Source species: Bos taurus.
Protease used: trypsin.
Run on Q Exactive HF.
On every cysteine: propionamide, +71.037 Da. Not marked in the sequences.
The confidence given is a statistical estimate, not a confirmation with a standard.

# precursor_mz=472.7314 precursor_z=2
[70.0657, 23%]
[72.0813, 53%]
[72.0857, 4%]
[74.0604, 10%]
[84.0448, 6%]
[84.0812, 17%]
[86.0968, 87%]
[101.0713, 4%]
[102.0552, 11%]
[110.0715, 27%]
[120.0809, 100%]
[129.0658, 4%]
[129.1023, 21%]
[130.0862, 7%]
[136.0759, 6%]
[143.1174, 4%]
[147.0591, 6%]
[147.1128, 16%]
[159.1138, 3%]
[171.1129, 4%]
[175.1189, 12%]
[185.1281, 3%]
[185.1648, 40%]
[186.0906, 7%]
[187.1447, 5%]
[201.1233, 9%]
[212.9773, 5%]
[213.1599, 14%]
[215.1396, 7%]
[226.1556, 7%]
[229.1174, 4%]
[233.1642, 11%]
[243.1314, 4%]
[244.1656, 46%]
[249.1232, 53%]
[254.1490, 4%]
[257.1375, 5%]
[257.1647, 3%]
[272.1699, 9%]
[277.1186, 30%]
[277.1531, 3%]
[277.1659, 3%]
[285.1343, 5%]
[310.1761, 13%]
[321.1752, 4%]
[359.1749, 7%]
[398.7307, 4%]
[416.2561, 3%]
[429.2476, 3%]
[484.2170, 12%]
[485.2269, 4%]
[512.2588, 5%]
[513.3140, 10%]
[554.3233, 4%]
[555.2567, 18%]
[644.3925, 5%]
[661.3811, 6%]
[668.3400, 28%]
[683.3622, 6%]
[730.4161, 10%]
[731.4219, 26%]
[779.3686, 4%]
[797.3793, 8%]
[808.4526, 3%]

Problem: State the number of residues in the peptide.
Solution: 7 residues.

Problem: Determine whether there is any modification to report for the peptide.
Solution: No, none to report.

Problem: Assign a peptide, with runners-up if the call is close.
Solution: FEIACYK - confident, 99%

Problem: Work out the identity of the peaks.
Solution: imm. E-H2O at 84.0448; imm. K-NH3 at 84.0812; imm. L/I at 86.0968; imm. E at 102.0552; imm. F at 120.0809; y1-H2O at 129.1023; y1-NH3 at 130.0862; imm. Y at 136.0759; y1 at 147.1128; internal-IA at 185.1281; internal-EI-CO at 215.1396; internal-EI at 243.1314; a2 at 249.1232; b2 at 277.1186; y2 at 310.1761; internal-IAC at 359.1749; y3 at 484.2170; y4 at 555.2567; y5 at 668.3400; y6-H2O at 779.3686; y6 at 797.3793

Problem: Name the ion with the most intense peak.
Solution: m/z 120.0809 corresponds to imm. F, i.e. the immonium ion of phenylalanine.